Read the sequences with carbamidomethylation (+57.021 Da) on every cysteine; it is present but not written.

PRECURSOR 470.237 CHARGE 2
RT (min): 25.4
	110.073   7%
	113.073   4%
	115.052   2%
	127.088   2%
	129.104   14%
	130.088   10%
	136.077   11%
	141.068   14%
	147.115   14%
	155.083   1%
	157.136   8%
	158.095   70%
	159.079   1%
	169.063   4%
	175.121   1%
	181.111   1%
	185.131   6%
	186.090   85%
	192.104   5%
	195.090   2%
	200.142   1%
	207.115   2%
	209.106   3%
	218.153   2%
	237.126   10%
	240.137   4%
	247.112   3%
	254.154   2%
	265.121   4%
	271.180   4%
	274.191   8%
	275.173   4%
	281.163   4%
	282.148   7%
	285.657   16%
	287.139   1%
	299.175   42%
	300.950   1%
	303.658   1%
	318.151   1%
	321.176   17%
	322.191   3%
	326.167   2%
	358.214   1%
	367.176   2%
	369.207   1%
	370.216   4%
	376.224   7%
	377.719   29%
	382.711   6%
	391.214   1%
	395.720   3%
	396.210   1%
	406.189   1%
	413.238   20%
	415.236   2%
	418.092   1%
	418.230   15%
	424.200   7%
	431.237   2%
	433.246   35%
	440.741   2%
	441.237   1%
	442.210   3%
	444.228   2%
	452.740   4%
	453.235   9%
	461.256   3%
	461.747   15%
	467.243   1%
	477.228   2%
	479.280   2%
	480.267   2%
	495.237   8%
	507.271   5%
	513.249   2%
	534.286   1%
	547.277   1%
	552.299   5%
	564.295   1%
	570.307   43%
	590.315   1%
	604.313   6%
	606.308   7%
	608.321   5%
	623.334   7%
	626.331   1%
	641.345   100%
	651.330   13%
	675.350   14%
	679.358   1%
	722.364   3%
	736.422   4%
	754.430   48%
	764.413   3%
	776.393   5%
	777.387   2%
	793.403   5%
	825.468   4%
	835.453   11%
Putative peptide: YTAGASDVR
Certainty: very strong
Theoretical neutral mass: 938.4458 Da; Bonds covered: 5 of 8; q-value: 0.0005; Organism: Carnobacterium maltaromaticum; Neutral mass: 938.459 Da; Order taken from the database: G4-D7
Peak labels:
175.121,y1
274.191,y2
604.313,y6
675.350,y7
776.393,y8
265.121,b2
158.095,y1-NH3
247.112,b2-H2O
318.151,b3-H2O
237.126,a2
136.077,Y immonium

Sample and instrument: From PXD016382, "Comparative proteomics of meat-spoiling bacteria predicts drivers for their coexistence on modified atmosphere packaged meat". Peptides were produced with trypsin as the protease. Instrument: Q Exactive HF-X; fragmentation: HCD.